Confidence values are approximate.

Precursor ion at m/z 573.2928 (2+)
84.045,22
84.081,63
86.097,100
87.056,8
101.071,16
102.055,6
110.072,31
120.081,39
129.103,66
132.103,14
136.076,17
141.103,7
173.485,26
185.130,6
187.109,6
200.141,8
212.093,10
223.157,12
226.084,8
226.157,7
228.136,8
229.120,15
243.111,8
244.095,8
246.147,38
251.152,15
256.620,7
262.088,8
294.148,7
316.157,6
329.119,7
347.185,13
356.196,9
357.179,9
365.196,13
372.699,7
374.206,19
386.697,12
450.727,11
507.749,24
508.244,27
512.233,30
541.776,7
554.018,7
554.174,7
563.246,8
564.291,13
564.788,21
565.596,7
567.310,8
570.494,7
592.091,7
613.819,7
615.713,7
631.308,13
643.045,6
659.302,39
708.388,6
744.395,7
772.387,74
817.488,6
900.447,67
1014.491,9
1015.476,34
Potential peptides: {"HLNM(+15.99)FIQNL": "near certain, 99%"}
Elemental formula: C51H80N14O14S; Theoretical neutral mass: 1144.5699 Da; Precursor mass error: +1.0 ppm; Bonds covered: 7 of 8; Observed mass: 1144.571 Da; Residues the ladder does not order: H1-L2
Explained peaks: [(84.045, "imm Q-NH3"), (86.097, "imm L/I"), (87.056, "imm N"), (101.071, "imm Q"), (110.072, "imm H"), (120.081, "imm F"), (132.103, "y1"), (223.157, "a2"), (228.136, "y2-H2O"), (229.120, "y2-NH3"), (243.111, "internal-QN"), (246.147, "y2"), (251.152, "b2"), (256.620, "b4²⁺"), (262.088, "internal-NM(+15.99)"), (347.185, "b3-H2O"), (356.196, "y3-H2O"), (357.179, "y3-NH3"), (365.196, "b3"), (374.206, "y3"), (386.697, "b6²⁺"), (450.727, "b7²⁺"), (507.749, "b8²⁺"), (512.233, "b4"), (564.291, "precursor-H2O²⁺"), (564.788, "precursor-NH3²⁺"), (631.308, "a5"), (659.302, "b5"), (708.388, "b6-CH4SO"), (744.395, "a6"), (772.387, "b6"), (900.447, "b7"), (1014.491, "b8")]

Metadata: The origin of the sample is Homo sapiens. The sample: run type: fraction series; strain: SK-N-MC expressing HLA-A*02:01; material: cells; health: Ewing sarcoma; treatment: interferon gamma; dose: 100 IU/mL; time: 24 h; extract: HLA class I peptides (bb7.2 immunoprecipitation); fraction: 10. The workflow contained no protease digestion step. Instrument: Orbitrap Fusion; fragmentation: HCD.